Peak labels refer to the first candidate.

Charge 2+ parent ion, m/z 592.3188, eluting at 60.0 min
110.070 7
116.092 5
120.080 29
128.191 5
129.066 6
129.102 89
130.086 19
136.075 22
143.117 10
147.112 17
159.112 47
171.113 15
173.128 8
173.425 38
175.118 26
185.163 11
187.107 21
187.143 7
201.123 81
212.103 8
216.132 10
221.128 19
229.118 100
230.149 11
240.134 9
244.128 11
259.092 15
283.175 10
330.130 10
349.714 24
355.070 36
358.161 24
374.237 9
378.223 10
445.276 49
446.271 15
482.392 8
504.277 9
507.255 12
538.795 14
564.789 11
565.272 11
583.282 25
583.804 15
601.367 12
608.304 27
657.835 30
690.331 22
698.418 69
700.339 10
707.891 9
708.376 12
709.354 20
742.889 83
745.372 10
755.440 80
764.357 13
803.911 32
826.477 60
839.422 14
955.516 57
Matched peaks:
129.066  internal AG
129.102  y1-H2O
130.086  y1-NH3
143.117  internal VA-CO
147.112  y1
171.113  internal VA
201.123  a2
212.103  internal GPG
229.118  b2
259.092  internal EE
330.130  internal EEA
349.714  y7²⁺
358.161  b3
374.237  y3
378.223  y8²⁺
445.276  y4
583.804  precursor-NH3²⁺
601.367  y6
698.418  y7
755.440  y8
826.477  y9
955.516  y10
Candidates, best first: {"VEEAGPGVANLK": "secure"}
Chemical formula: C51H86N14O18; Theoretical neutral mass: 1182.6245 Da; Precursor error: -1.2 ppm; Measured neutral mass: 1182.623 Da; Stretches of unproven order: V1-E2, G7-V8, N10-L11

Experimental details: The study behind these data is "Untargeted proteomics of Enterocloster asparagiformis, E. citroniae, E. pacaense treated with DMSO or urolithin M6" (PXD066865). Recorded for this sample: material: cell lysate; treatment: vehicle (DMSO); time: 4 h. Digest: trypsin. Note that the instrument was Orbitrap Fusion.